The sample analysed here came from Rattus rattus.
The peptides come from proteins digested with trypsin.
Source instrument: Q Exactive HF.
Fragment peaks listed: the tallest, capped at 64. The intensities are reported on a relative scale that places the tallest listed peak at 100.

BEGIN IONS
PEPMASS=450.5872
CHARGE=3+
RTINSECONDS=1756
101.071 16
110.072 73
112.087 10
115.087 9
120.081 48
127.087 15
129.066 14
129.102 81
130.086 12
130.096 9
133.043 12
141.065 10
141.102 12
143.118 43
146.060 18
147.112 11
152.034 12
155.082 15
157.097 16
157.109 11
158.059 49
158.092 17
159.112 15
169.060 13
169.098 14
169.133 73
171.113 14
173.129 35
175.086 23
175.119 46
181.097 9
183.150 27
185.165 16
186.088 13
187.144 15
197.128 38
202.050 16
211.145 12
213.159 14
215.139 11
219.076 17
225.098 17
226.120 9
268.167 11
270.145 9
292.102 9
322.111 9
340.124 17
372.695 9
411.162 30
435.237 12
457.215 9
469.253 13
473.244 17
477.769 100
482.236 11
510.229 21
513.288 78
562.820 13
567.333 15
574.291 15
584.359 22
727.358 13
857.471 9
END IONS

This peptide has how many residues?
13 residues long.

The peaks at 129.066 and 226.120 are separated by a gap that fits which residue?
The step is 97.054; proline (P) has residue mass 97.053 and matches it.

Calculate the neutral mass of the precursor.
The value is 1348.740 Da, the product of (m/z − 1.00728) and 3.

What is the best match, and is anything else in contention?
- AGPVAPLC[Carbamidomethyl]PGRVR - very strong, 99%

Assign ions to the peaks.
y1 +R (175.119); y5 (584.359); y6++ +C[Carbamidomethyl] (372.695); y7 +L (857.471); y8++ +P (477.769); y9++ +A (513.288); y10++ +V (562.820); b2 +AG (129.066); b3 +P (226.120); y1-H2O (157.109); y1-NH3 (158.092); y5-NH3 (567.333); y6-NH3 (727.358); y8-NH3++ (469.253); a2 (101.071); internal PVA (268.167); R-NH3 immonium (112.087); C(cam) immonium (133.043)

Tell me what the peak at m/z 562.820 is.
Peak at m/z 562.820, assigned y10++: the last 10 residues (VAPLCPGRVR), charge 2+.

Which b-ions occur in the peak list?
b2 and b3.

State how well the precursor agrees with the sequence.
The calculated value is m/z 450.5872, and the resulting error is 0.0 ppm.

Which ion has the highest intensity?
The ion y8++ accounts for m/z 477.769: the last 8 residues (PLCPGRVR), charge 2+.